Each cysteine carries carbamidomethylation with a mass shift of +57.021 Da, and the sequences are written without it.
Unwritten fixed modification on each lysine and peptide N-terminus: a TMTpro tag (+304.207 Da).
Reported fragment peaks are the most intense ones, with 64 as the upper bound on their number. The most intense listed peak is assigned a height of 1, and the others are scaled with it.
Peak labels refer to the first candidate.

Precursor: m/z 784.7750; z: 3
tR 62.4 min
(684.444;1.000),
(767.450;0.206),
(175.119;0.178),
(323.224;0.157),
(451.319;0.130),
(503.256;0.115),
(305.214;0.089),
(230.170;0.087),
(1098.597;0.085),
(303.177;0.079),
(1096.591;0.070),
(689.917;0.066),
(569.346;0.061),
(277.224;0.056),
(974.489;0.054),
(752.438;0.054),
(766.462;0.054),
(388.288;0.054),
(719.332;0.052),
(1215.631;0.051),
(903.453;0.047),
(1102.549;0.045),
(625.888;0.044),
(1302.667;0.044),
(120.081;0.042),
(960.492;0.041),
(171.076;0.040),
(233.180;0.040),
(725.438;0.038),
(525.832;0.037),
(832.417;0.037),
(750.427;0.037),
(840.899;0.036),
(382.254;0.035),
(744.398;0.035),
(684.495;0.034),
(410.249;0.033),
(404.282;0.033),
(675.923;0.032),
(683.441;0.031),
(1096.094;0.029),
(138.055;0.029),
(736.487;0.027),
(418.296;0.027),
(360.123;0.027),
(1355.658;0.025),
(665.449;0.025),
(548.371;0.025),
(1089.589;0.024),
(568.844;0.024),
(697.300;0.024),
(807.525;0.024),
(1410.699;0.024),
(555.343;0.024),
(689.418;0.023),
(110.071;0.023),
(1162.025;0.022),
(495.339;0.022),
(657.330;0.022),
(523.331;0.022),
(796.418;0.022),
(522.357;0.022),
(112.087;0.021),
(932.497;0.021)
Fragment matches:
y1: 175.119
y2: 303.177
y4: 503.256
y6: 719.332
y7: 832.417
y8: 903.453
y9: 974.489
y10: 1102.549
y11: 1215.631
y12: 1302.667
b4++: 525.832
b5++: 569.346
b6++: 625.888
b7++: 689.917
b8++: 725.438
b9-NH3++: 752.438
immonium R-NH3: 112.087
intact tag: 305.214
Top candidate: KQNASLQAAITDAEQR, probability 99%
Formula: C87[13C]14H172N26[15N]4O33 | Theoretical neutral mass: 2351.3054 Da | Error: -1.0 ppm | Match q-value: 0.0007 | Organism: Homo sapiens | Observed mass: 2351.303 Da

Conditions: The material is from Homo sapiens. Proteins were proteolysed with trypsin. Spectra were acquired by HCD fragmentation; the instrument was Orbitrap Exploris 480.